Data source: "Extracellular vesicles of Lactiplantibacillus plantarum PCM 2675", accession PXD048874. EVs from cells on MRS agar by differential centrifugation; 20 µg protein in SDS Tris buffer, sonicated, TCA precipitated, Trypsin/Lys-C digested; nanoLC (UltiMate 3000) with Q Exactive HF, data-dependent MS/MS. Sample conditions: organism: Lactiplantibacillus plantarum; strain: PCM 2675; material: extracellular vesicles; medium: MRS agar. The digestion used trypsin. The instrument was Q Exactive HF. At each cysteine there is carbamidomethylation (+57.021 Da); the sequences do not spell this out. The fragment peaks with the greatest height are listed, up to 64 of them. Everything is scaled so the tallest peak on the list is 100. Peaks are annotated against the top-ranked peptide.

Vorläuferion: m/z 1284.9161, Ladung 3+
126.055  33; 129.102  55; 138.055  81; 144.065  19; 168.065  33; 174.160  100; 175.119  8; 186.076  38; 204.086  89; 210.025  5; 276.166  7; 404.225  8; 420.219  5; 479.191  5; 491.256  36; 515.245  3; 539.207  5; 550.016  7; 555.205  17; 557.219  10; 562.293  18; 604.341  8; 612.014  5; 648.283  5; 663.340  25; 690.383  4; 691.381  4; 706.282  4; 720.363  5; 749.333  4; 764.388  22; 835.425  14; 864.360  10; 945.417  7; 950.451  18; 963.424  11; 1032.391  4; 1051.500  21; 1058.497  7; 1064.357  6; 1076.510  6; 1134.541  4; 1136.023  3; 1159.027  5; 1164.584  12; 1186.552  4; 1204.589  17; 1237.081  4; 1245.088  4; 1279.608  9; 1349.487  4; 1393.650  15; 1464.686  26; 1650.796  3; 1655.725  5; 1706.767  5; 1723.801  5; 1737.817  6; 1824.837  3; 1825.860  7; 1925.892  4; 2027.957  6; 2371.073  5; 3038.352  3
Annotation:
mz,ion
204.086,ox HexNAc
138.055,ox HexNAc fragment
186.076,ox HexNAc-H2O
491.256,y4+
168.065,ox HexNAc-2H2O
1464.686,y14+
663.340,y6+
764.388,y7+
1051.500,y10+
144.065,ox HexNAc fragment
950.451,y9+
562.293,y5+
1393.650,y13+
835.425,y8+
1164.584,y11+
963.424,b10+
864.360,b9+
1279.608,y12+
175.119,y1+
404.225,y3+
1058.497,b11-H2O+
276.166,y2+
945.417,b10-H2O+
1076.510,b11+
1737.817,y17+
1723.801,Y0++
2371.073,y23+
648.283,b7+
1925.892,y19+
749.333,b8+
1650.796,y16+
1824.837,y18+
515.245,b6-H2O+
Putative peptide: TATTSADTDVLNTETTSSSVANDLTDATTASQTR + O-linked sugar of composition HexNAc2 (+406.159 Da) (site open) [good]
Neutral mass: 3851.726 Da